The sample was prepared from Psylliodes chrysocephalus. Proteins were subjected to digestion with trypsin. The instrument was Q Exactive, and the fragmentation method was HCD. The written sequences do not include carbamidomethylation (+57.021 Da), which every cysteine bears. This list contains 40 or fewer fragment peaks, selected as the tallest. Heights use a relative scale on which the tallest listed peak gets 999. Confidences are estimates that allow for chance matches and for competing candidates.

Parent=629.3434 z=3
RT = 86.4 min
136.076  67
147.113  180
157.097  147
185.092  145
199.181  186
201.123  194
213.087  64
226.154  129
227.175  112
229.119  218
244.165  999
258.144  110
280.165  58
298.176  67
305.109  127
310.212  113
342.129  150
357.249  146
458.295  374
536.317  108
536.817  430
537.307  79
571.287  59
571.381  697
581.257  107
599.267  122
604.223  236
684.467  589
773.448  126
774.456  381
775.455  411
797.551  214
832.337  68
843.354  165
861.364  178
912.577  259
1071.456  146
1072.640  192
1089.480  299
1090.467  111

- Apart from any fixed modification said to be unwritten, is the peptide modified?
  No modification to report.

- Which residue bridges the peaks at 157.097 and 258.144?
  Peak-to-peak difference 101.047; matches threonine (T), residue mass 101.048.

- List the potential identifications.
  VGTPDEFDLDLLLTLPK
Estimated confidence: confident

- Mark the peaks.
  147.113 = y1+ | 157.097 = b2+ | 185.092 = int. PD-CO | 199.181 = int. LL-CO | 201.123 = int. DL-CO | 213.087 = int. PD | 226.154 = y2-H2O+ | 227.175 = int. LL | 229.119 = int. DL | 244.165 = y2+ | 258.144 = b3+ | 342.129 = int. PDE | 357.249 = y3+ | 458.295 = y4+ | 571.381 = y5+ | 581.257 = b6-H2O+ | 599.267 = b6+ | 604.223 = int. PDEFD | 684.467 = y6+ | 797.551 = y7+ | 843.354 = b8-H2O+ | 861.364 = b8+ | 912.577 = y8+ | 1071.456 = b10-H2O+ | 1089.480 = b10+

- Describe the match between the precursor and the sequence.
  The error is 0.0 ppm, given a calculated m/z of 629.3434.